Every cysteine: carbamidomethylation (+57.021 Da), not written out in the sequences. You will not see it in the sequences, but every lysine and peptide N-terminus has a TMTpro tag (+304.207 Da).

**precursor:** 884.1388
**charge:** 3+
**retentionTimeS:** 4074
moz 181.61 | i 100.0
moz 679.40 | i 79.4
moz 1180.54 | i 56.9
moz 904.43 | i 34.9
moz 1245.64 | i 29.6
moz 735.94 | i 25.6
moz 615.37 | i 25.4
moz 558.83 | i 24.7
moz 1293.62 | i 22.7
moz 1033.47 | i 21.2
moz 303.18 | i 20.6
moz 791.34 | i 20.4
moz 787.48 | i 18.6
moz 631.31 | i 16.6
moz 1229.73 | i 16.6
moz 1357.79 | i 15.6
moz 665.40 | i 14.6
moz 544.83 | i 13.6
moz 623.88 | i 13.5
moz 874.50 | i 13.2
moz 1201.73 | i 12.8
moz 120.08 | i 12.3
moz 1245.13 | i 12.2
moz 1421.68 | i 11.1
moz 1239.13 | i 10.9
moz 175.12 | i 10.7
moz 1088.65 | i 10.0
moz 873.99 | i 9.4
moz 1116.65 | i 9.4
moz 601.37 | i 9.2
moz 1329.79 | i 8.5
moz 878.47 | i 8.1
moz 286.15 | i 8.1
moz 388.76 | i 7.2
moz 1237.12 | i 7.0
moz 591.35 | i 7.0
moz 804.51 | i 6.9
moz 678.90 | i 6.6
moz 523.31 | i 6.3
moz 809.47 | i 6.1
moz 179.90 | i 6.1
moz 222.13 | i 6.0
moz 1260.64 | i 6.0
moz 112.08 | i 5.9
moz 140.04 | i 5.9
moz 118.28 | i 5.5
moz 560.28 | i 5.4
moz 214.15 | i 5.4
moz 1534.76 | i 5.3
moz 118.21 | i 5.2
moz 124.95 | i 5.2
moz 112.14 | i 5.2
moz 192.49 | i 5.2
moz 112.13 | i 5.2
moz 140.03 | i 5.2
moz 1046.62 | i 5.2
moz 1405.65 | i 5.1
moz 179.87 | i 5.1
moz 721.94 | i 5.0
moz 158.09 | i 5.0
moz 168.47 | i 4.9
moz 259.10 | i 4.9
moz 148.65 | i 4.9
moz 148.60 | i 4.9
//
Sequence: FRPVPGSALQIFELCAQEQR
Reliability: 99%
Monoisotopic mass: 2649.4022 Da
Share of listed intensity explained: 62%
Bonds covered: 13 of 19
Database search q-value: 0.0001
Fragment matches: 120.08 [Imm-F] | 175.12 [y1] | 286.15 [y2-NH3] | 303.18 [y2] | 523.31 [b7++] | 558.83 [b8++] | 560.28 [y4] | 591.35 [b2-NH3] | 615.37 [b9++] | 631.31 [y5] | 679.40 [b10++] | 735.94 [b11++] | 787.48 [b4-NH3] | 791.34 [y6] | 804.51 [b4] | 809.47 [b12++] | 873.99 [b13++] | 874.50 [b13++ isotope] | 878.47 [precursor-NH3+++] | 904.43 [y7] | 1033.47 [y8] | 1088.65 [a8] | 1116.65 [b8] | 1180.54 [y9] | 1201.73 [a9] | 1229.73 [b9] | 1293.62 [y10] | 1329.79 [a10] | 1357.79 [b10] | 1421.68 [y11] | 1534.76 [y12]

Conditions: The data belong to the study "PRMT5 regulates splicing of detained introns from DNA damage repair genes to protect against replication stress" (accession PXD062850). The sample comes from Homo sapiens. Sample conditions: material: Merkel cell carcinoma cells. Proteins were cut into peptides with trypsin. Recorded with HCD fragmentation (instrument: Orbitrap Eclipse).